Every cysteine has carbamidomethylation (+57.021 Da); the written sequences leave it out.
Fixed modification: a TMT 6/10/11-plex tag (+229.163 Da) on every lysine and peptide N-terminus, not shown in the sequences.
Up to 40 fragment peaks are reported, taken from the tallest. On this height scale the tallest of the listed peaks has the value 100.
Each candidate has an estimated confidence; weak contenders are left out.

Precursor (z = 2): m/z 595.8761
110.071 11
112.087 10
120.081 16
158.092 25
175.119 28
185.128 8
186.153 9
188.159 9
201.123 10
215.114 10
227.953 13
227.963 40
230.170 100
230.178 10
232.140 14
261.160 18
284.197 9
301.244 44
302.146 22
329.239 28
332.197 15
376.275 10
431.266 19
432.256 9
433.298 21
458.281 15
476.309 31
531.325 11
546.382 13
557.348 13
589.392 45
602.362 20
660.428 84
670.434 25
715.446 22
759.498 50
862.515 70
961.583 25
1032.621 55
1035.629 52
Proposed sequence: VFLAVISGR (99%)
Modified residues: only the fixed ones
Calculated monoisotopic mass: 1189.7386 Da
Precursor mass error: -0.8 ppm
Measured neutral mass: 1189.738 Da
Residues the ladder does not order: I6-S7
Fragment annotation:
110.071 11 none
112.087 10 Imm-R-NH3
120.081 16 Imm-F
158.092 25 y1-NH3
175.119 28 y1
185.128 8 internal LA
186.153 9 none
188.159 9 none
201.123 10 internal IS
215.114 10 y2-NH3
227.953 13 none
227.963 40 none
230.170 100 cleaved tag
230.178 10 none
232.140 14 y2
261.160 18 internal FL
284.197 9 internal LAV
301.244 44 a1
302.146 22 y3-NH3
329.239 28 b1
332.197 15 internal FLA
376.275 10 none
431.266 19 internal FLAV
432.256 9 y4
433.298 21 none
458.281 15 none
476.309 31 b2
531.325 11 y5
546.382 13 none
557.348 13 none
589.392 45 b3
602.362 20 y6
660.428 84 b4
670.434 25 none
715.446 22 y7
759.498 50 b5
862.515 70 y8
961.583 25 none
1032.621 55 none
1035.629 52 none

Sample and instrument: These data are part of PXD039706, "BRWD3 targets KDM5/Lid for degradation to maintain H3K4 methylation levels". Derived from Drosophila melanogaster. Sample conditions: material: embryos; time: 18-24 h after egg laying; extract: anti-HA immunoprecipitation; mixed conditions: BRWD3-HA IP and Oregon-R control IP, 3 replicates each. The proteins underwent trypsin digestion. The instrument was Orbitrap Fusion, and the fragmentation method was HCD.